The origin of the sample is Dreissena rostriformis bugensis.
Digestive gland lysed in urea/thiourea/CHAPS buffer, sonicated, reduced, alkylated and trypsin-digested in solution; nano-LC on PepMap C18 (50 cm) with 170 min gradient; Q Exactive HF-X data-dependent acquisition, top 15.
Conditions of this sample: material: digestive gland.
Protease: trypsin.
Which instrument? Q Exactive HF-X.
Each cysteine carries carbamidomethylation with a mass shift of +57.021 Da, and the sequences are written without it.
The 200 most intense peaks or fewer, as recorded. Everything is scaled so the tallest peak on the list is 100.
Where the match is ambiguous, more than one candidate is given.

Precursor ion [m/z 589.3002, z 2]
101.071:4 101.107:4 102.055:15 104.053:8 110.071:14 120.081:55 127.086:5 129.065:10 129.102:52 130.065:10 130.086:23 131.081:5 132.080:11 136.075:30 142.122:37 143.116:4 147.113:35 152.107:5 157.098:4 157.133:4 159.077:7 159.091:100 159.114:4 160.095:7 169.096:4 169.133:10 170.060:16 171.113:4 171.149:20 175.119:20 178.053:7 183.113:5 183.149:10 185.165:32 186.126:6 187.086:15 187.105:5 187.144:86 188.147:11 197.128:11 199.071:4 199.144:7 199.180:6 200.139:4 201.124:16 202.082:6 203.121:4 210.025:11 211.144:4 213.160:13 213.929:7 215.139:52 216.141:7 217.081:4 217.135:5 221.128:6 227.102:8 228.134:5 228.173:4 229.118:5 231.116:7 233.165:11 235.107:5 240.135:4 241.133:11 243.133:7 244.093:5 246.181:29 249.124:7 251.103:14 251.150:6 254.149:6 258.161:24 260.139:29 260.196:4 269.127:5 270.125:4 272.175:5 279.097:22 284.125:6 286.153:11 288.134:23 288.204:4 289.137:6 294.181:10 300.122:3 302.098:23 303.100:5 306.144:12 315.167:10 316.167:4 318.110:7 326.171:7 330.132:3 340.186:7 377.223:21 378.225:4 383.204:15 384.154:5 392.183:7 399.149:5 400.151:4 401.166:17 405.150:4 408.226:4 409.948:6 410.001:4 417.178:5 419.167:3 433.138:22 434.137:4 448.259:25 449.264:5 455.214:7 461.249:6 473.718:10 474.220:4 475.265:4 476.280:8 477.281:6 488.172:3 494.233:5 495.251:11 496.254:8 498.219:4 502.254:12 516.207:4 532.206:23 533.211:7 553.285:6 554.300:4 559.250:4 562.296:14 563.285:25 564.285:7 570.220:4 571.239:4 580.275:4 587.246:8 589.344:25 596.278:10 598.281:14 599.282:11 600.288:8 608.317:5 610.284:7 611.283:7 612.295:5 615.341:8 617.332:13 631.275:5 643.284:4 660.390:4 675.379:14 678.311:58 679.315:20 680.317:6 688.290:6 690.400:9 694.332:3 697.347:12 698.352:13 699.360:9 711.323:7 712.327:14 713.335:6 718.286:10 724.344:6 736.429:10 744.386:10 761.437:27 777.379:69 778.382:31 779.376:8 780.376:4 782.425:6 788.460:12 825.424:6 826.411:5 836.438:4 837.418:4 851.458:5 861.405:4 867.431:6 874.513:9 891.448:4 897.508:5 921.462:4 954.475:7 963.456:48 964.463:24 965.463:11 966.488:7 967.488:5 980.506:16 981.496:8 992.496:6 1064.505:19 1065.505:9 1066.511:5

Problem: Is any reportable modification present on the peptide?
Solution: No modifications to list.

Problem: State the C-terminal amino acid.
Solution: K (lysine).

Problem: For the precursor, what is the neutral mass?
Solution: A neutral mass of 1176.586 Da follows from (m/z − 1.00728) × 2.

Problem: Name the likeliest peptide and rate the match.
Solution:
1) ITWVDDAMVK: 0.99

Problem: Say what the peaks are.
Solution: 159.091 [immonium W] | 187.144 [a2] | 777.379 [y7] | 678.311 [y6] | 215.139 [b2] | 129.102 [y1-H2O] | 963.456 [y8] | 147.113 [y1] | 778.382 [y7 13C] | 246.181 [y2] | 448.259 [y4] | 563.285 [y5] | 964.463 [y8 13C] | 302.098 [int. DDA] | 130.086 [y1-NH3] | 433.138 [int. DDAM] | 377.223 [y3] | 679.315 [y6 13C] | 1064.505 [y9] | 401.166 [int. VDDA] | 383.204 [b3-H2O] | 712.327 [b6-H2O] | 965.463 [y8 13C2] | 197.128 [b2-H2O] | 188.147 [a2 13C] | 473.718 [y8-NH3^2] | 1065.505 [y9 13C] | 104.053 [immonium M] | 318.110 [int. DAM] | 160.095 [immonium W 13C] | 564.285 [y5 13C] | 216.141 [b2 13C] | 680.317 [y6 13C2] | 713.335 [b6-H2O 13C] | 1066.511 [y9 13C2] | 449.264 [y4 13C] | 303.100 [int. DDA 13C] | 417.178 [int. DAMV] | 434.137 [int. DDAM 13C] | 516.207 [int. WVDD] | 101.107 [immonium K] | 378.225 [y3 13C] | 474.220 [y8-NH3^2 13C] | 330.132 [int. VDD]

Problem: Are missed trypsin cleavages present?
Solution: None present.